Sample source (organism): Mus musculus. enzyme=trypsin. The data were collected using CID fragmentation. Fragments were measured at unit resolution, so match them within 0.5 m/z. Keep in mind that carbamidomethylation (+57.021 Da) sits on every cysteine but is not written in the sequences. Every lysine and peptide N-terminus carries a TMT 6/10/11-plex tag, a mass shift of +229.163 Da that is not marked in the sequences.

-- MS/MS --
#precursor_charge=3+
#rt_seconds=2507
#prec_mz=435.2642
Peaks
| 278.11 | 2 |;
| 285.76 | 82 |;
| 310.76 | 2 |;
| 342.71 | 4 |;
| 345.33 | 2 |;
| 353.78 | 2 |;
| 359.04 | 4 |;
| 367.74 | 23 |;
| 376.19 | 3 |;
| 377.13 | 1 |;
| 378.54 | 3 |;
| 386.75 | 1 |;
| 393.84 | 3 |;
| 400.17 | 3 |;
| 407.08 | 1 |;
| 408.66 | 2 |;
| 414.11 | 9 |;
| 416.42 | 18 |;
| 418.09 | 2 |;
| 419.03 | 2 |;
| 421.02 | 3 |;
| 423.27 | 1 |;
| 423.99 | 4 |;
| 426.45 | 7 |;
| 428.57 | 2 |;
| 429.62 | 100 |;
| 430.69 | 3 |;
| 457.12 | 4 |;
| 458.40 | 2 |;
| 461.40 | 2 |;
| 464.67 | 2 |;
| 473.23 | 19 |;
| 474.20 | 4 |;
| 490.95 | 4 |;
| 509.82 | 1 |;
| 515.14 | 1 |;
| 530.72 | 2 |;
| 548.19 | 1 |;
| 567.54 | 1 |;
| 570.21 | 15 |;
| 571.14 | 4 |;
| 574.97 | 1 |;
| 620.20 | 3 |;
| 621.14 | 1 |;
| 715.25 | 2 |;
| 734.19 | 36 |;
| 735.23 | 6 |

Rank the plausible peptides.
1) LNYNPPK (confidence 98%)

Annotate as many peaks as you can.
y1 376.19 | y2 473.23 | y3 570.21 | y3(2+) 285.76 | y4(2+) 342.71 | b2 457.12 | b3 620.20 | b4 734.19 | b4(2+) 367.74 | b5(2+) 416.42 | y2+i 474.20 | y3+i 571.14 | b3+i 621.14 | b4+i 735.23

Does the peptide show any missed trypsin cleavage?
No missed sites.

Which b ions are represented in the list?
b2, b3, b4 and b5.

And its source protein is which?
Gigaxonin (Gan, Q8CA72), residues 59 to 65.

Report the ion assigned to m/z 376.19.
The ion y1 accounts for m/z 376.19: the last residue (K), charge 1+.